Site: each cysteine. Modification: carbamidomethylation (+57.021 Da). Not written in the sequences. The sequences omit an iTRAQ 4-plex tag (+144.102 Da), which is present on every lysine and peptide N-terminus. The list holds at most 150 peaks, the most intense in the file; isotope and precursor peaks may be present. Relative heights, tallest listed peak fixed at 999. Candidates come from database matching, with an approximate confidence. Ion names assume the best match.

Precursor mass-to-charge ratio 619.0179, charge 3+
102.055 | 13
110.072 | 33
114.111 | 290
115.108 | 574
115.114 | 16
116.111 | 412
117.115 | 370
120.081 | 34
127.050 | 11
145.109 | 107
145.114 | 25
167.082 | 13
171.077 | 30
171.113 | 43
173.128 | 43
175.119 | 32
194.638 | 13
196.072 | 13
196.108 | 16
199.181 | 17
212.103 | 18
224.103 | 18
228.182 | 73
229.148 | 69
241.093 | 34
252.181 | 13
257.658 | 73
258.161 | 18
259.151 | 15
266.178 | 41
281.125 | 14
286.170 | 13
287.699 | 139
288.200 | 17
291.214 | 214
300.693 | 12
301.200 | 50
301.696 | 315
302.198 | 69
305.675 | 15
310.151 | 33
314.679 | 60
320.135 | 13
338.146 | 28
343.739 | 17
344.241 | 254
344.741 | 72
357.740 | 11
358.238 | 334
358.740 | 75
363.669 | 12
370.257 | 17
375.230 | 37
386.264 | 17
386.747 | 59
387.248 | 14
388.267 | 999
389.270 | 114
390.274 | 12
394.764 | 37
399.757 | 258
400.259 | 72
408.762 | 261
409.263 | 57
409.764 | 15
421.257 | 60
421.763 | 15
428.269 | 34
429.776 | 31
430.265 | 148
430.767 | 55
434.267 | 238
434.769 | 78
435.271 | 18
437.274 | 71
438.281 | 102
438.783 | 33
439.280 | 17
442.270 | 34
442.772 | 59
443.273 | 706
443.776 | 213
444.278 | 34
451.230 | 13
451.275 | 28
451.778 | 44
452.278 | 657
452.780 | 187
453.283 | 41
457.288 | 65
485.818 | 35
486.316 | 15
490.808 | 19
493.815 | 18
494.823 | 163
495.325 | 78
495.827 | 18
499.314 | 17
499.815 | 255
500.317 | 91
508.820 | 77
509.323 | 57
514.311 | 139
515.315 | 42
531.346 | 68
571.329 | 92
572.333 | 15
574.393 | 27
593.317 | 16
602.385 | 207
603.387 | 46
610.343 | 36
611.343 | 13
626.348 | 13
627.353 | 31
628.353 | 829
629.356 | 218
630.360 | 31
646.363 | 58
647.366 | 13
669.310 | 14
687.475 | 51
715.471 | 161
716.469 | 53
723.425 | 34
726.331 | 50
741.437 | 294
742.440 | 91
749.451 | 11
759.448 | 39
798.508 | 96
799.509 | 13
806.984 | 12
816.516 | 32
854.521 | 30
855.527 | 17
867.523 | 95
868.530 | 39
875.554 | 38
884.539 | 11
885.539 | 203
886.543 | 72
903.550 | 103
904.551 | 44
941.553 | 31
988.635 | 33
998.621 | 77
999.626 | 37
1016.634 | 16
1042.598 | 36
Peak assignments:
  114.111 reporter ion
  115.108 reporter ion
  115.114 reporter ion
  116.111 reporter ion
  117.115 reporter ion
  145.109 whole tag
  171.113 int(LG)
  194.638 y2^2
  229.148 y3-98^2
  257.658 y4-98^2
  258.161 y4-98^2 M+1
  259.151 b1
  266.178 b2^2
  286.170 y5-98^2
  291.214 y1
  301.696 b3^2
  302.198 b3^2 M+1
  314.679 y6-98^2
  344.241 int(KA)
  358.238 b4^2
  358.740 b4^2 M+1
  363.669 y6^2
  370.257 y2-18
  388.267 y2
  389.270 y2 M+1
  390.274 y2 M+2
  399.757 b5-18^2
  400.259 b5-18^2 M+1
  408.762 b5^2
  409.263 b5^2 M+1
  409.764 b5^2 M+2
  443.273 b6-18^2
  443.776 b6-18^2 M+1
  444.278 b6-18^2 M+2
  452.278 b6^2
  452.780 b6^2 M+1
  453.283 b6^2 M+2
  457.288 y3-98
  499.815 b7-18^2
  500.317 b7-18^2 M+1
  508.820 b7^2
  509.323 b7^2 M+1
  514.311 y4-98
  515.315 y4-98 M+1
  531.346 b2
  571.329 y5-98
  572.333 y5-98 M+1
  574.393 a3
  602.385 b3
  603.387 b3 M+1
  628.353 y6-98
  629.356 y6-98 M+1
  630.360 y6-98 M+2
  669.310 y5
  687.475 a4
  715.471 b4
  716.469 b4 M+1
  726.331 y6
  741.437 y7-98
  742.440 y7-98 M+1
  798.508 b5-18
  799.509 b5-18 M+1
  816.516 b5
  854.521 y8-98
  855.527 y8-98 M+1
  875.554 a6
  885.539 b6-18
  886.543 b6-18 M+1
  903.550 b6
  904.551 b6 M+1
  941.553 y9-98
  988.635 a7
  998.621 b7-18
  999.626 b7-18 M+1
  1016.634 b7
  1042.598 y10-98
Best hit: NKAITSLLGGGS(ph)PK
Estimated probability: 0.99
Elemental formula: C70[13C]9H140N20[15N]3O25P
Mass error: -1.2 ppm
Share of listed intensity explained: 79%
Bonds covered: 11 of 13
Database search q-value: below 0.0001
Observed mass: 1854.032 Da

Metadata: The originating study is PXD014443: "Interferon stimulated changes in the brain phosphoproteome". Sample species: Mus musculus. The peptides result from digestion with trypsin. Source instrument: Q Exactive.